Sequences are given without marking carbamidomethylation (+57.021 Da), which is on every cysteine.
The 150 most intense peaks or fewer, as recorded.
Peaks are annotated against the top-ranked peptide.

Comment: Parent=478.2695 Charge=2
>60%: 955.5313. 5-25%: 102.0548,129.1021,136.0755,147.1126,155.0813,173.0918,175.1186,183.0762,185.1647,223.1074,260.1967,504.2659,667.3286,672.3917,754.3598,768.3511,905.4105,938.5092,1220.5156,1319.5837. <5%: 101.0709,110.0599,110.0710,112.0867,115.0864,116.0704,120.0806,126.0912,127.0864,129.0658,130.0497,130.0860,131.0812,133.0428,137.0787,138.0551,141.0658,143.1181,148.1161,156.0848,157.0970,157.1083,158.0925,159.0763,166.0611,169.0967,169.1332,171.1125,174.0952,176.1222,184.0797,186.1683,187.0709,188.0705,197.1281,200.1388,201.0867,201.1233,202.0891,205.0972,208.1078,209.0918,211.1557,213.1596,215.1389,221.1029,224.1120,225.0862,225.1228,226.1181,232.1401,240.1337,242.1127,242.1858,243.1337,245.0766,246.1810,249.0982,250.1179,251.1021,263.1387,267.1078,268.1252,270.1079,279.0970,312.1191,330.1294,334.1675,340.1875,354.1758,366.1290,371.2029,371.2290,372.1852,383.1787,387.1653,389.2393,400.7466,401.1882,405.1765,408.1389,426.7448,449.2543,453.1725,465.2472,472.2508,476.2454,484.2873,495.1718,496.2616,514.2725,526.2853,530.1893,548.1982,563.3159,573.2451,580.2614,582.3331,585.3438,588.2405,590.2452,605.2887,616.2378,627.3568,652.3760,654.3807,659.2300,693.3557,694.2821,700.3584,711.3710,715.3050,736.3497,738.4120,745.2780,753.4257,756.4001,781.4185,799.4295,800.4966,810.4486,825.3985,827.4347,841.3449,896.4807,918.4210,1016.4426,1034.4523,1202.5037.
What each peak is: 175.1186 = y(1), 472.2508 = y(4), 700.3584 = y(6), 799.4295 = y(7), 371.2029 = b(3), 484.2873 = b(4), 652.3760 = b(6), 781.4185 = b(7), 157.1083 = y(1)-H2O, 158.0925 = y(1)-NH3, 354.1758 = b(3)-NH3, 753.4257 = a(7), 955.5313 = p, 102.0548 = imm E, 112.0867 = imm R-NH3, 176.1222 = y(1) isotope
Interpretation: RVDLPAER
Probability correct: 0.90
Lower-ranked matches: n/a
Formula: C40H70N14O13 | Precursor mass error: -0.2 ppm | Precursor neutral mass: 954.524 Da | Residues the ladder does not order: P5-A6

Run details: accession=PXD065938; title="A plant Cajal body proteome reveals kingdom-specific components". Species sampled: Nicotiana benthamiana. Recorded for this sample: material: leaf nuclear fractions and isolated Cajal bodies; extract: fluorescence-activated sorted nuclei and particles, crosslink reversed; method: label-free, Orbitrap Exploris 480, top20 HCD; pooled peak list. Protease: trypsin. Fragment m/z values are singly charged equivalents where a charge could be assigned, and as recorded otherwise.